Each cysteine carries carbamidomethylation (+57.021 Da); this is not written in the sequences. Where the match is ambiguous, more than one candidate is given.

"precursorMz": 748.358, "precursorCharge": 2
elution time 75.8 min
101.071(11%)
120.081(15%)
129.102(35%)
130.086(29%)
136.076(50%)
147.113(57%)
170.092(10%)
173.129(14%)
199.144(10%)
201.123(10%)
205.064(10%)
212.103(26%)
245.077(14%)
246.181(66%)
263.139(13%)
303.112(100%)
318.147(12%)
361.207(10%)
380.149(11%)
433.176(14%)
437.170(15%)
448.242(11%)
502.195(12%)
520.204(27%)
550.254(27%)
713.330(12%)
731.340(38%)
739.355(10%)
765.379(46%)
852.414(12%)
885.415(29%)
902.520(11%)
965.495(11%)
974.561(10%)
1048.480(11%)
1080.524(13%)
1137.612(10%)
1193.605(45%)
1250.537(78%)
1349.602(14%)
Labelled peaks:
147.113,y1+
246.181,y2+
361.207,y3+
448.242,y4+
765.379,y7+
852.414,y8+
965.495,y9+
1080.524,y10+
1193.605,y11+
303.112,b2+
731.340,b6+
885.415,b8+
1048.480,b9+
1250.537,b11+
1349.602,b12+
129.102,y1-H2O+
130.086,y1-NH3+
713.330,b6-H2O+
739.355,parent-H2O++
173.129,internal LS-CO
201.123,internal LS
318.147,internal PGY
520.204,internal PGYSD
136.076,imm Y
Matches:
  (carb)-VCLDLSPGYSDVK (0.99)
Modifications: carbamylation on the N-terminus | Formula: C64H102N16O23S | Backbone bonds with an ion: 10 of 12 | Source protein: Alpha-2-macroglobulin-like protein 1 (A2ML1, A8K2U0) | Position in protein: 39-51 | Taxon: Homo sapiens | Stretches of unproven order: V1-C2, P7-G8

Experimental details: Sample: Homo sapiens. Experimental condition: material: saliva; clinical group: healthy; fraction: 4. Peptides were generated by digestion with trypsin. Dissociation method: HCD.